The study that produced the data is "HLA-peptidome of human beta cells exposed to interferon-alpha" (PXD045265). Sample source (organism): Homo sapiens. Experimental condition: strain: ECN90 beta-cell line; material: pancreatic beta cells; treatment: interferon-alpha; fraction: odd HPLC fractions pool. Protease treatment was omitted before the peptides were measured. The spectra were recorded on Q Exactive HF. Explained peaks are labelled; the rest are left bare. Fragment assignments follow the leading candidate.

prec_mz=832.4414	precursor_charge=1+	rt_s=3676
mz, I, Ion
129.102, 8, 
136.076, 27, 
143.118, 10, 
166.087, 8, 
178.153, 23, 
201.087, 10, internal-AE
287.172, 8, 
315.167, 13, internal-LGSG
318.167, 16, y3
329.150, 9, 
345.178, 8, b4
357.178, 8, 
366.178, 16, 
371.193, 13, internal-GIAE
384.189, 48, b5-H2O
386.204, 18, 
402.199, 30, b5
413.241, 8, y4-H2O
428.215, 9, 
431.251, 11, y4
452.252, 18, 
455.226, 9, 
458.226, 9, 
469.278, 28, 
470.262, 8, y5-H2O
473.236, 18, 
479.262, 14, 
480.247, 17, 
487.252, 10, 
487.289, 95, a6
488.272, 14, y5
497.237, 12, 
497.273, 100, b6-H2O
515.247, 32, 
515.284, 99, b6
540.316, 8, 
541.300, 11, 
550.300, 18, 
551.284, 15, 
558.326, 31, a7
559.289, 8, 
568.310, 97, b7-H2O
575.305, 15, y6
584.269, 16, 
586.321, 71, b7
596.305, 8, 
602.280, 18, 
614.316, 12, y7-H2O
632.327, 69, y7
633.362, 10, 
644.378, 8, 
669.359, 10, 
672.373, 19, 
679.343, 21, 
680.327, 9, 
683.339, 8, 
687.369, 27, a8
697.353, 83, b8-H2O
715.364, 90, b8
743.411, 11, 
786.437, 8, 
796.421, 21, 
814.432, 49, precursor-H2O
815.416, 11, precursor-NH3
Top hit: SLGSGIAEV (confidence 99%)
Theoretical neutral mass: 831.4338 Da
Error: +0.4 ppm
Intensity explained: 66%
Bonds covered: 7 of 8
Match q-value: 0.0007
Protein match: Probable G-protein coupled receptor 179 (GPR179, Q6PRD1)
Neutral mass: 831.434 Da
Order not shown by the fragments: S1-L2